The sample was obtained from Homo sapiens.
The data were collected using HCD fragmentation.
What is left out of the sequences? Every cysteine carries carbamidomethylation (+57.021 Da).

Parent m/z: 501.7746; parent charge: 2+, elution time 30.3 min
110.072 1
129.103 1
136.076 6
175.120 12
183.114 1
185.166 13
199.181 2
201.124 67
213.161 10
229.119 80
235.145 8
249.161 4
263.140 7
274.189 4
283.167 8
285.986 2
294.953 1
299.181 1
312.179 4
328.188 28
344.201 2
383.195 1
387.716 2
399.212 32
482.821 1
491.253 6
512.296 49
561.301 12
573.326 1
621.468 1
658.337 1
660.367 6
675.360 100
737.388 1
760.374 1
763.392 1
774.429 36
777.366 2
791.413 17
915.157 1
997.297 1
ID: DLVYISHR (prob. 99%)
PTMs: none; Explained intensity: 86%; Backbone bonds with an ion: 6 of 7
Explained peaks:
110.072 1 imm(H)
129.103 1 ?
136.076 6 imm(Y)
175.120 12 y(1)+
183.114 1 ?
185.166 13 LV-CO internal
199.181 2 ?
201.124 67 a(2)+
213.161 10 LV internal
229.119 80 b(2)+
235.145 8 VY-CO internal
249.161 4 ?
263.140 7 VY internal
274.189 4 ?
283.167 8 ?
285.986 2 ?
294.953 1 ?
299.181 1 ?
312.179 4 y(2)+
328.188 28 b(3)+
344.201 2 ?
383.195 1 ?
387.716 2 y(6)++
399.212 32 y(3)+
482.821 1 ?
491.253 6 b(4)+
512.296 49 y(4)+
561.301 12 ?
573.326 1 ?
621.468 1 ?
658.337 1 y(5)-NH3+
660.367 6 ?
675.360 100 y(5)+
737.388 1 ?
760.374 1 ?
763.392 1 ?
774.429 36 y(6)+
777.366 2 ?
791.413 17 ?
915.157 1 ?
997.297 1 ?